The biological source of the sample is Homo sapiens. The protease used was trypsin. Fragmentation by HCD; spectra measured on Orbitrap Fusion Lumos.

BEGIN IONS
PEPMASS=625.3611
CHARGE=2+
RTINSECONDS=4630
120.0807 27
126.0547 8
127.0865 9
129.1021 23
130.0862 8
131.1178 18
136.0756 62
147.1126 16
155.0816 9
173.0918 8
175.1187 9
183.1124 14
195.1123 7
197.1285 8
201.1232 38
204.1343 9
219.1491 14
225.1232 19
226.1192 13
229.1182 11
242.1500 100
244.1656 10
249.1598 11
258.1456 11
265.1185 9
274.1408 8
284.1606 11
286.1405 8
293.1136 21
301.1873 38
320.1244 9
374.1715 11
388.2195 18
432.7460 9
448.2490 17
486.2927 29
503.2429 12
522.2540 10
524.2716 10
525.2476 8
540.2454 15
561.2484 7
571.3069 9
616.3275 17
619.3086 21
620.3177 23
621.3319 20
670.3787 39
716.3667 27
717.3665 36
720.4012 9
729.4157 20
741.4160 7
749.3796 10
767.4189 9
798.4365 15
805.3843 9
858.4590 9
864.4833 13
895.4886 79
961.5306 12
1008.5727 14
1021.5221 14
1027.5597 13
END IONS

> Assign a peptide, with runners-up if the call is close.
LQLPGAPSPLEK (0.99)

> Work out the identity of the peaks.
| m/z | ion |
|---|---|
| 129.1021 | y1-H2O+ |
| 130.0862 | y1-NH3+ |
| 147.1126 | y1+ |
| 225.1232 | b2-NH3+ |
| 226.1192 | int(PGA) |
| 242.1500 | b2+ |
| 258.1456 | y2-H2O+ |
| 448.2490 | y9++ |
| 486.2927 | y4+ |
| 524.2716 | int(PSPLE) |
| 670.3787 | y6+ |
| 741.4160 | y7+ |
| 798.4365 | y8+ |
| 895.4886 | y9+ |
| 1008.5727 | y10+ |

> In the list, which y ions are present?
y1, y4, y6, y7, y8, y9 and y10.

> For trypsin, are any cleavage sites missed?
None.

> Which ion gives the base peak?
Ion b2+ is the peak at m/z 242.1500: the first 2 residues (LQ), charge 1+.